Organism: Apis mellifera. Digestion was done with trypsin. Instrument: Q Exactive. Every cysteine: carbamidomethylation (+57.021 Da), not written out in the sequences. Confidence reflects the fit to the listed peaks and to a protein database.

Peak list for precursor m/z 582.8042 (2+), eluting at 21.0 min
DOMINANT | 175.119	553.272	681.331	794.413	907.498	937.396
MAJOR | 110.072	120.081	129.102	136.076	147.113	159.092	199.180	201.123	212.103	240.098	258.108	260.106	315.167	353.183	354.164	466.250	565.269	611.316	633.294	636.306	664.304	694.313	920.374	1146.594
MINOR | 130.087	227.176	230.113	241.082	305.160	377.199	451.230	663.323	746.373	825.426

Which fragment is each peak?
175.119 is y1, 553.272 is y4, 681.331 is y5, 794.413 is y6, 907.498 is y7, 258.108 is b2, 663.323 is y5-H2O, 664.304 is y5-NH3, 240.098 is b2-H2O, 241.082 is b2-NH3, 353.183 is b3-H2O, 354.164 is b3-NH3, 230.113 is a2, 199.180 is internal-LL-CO, 227.176 is internal-LL, 136.076 is Y immonium

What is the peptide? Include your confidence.
QELLQSYQR (prob. 0.99)

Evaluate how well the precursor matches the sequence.
The mass error is +0.3 ppm, as the calculated m/z is 582.8040.

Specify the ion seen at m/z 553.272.
Assignment for m/z 553.272: y4, i.e. the last 4 residues (SYQR), charge 1+.